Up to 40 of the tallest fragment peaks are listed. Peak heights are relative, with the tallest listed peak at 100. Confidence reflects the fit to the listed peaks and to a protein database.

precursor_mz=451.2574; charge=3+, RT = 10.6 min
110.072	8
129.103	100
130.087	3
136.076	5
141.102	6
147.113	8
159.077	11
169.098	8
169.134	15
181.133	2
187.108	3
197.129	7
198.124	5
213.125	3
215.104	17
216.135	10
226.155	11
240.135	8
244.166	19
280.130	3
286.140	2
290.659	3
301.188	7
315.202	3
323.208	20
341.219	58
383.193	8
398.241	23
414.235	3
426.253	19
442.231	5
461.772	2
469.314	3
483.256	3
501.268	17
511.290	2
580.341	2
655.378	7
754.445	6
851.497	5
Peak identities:
ion	m/z
y1-H2O	129.103
y1-NH3	130.087
y1	147.113
b2-H2O	198.124
b2	216.135
y2-H2O	226.155
y2	244.166
int(VDA)	286.140
b6-H2O²⁺	290.659
b3	315.202
y3-H2O	323.208
y3	341.219
int(PVE[+57.0215])	383.193
int(VE[+57.0215]K)	414.235
y7²⁺	426.253
b8²⁺	442.231
y8²⁺	461.772
y4	469.314
b5-H2O	483.256
b5	501.268
int(PVE[+57.0215]K)	511.290
y5	655.378
y6	754.445
y7	851.497
Best hit: SKVDAPVE[+57.0215]KPPK
Estimated probability: 90%
PTMs: carbamidomethylation on E8
Monoisotopic mass: 1350.7507 Da
Error: -0.3 ppm
Explained intensity: 71%
Backbone bonds with an ion: 10 of 11
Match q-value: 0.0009
Residues the ladder does not order: S1-K2

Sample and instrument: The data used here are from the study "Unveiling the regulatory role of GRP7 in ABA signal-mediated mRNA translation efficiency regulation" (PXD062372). Origin (species): Arabidopsis thaliana. The digesting enzyme was trypsin. MS2 fragmentation method: HCD.